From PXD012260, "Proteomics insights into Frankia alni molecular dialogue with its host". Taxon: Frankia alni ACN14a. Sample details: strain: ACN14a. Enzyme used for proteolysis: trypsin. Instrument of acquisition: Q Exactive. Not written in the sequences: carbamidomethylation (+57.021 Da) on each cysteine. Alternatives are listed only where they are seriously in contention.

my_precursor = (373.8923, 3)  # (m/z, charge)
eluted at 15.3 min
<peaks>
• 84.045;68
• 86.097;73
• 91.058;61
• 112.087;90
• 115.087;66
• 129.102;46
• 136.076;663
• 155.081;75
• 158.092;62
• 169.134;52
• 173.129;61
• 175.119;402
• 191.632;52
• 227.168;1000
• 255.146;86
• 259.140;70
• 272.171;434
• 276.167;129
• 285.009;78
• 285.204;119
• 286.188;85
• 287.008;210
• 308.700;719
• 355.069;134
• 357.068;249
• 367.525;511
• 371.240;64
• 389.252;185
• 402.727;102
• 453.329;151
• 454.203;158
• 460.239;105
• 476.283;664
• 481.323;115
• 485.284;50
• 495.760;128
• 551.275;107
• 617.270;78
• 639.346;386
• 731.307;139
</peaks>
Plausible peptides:
1. RKPVYSLTR - 99%
Modified residues: none
Formula: C50H86N16O13
Backbone bonds with an ion: 7 of 8
Protein: Regulatory protein cII (Partial) (FRAAL5440, Q0REN5)
Position in protein: 215-223
Organism: Frankia alni
Order not shown by the fragments: R1-K2
What each peak is:
- y1, 175.119
- y2, 276.167
- y3, 389.252
- y4, 476.283
- y5, 639.346
- b2, 285.204
- b3^2+, 191.632
- b4, 481.323
- y1-NH3, 158.092
- y2-NH3, 259.140
- y3-H2O, 371.240
- a4, 453.329
- imm L/I, 86.097
- imm R-NH3, 112.087
- imm Y, 136.076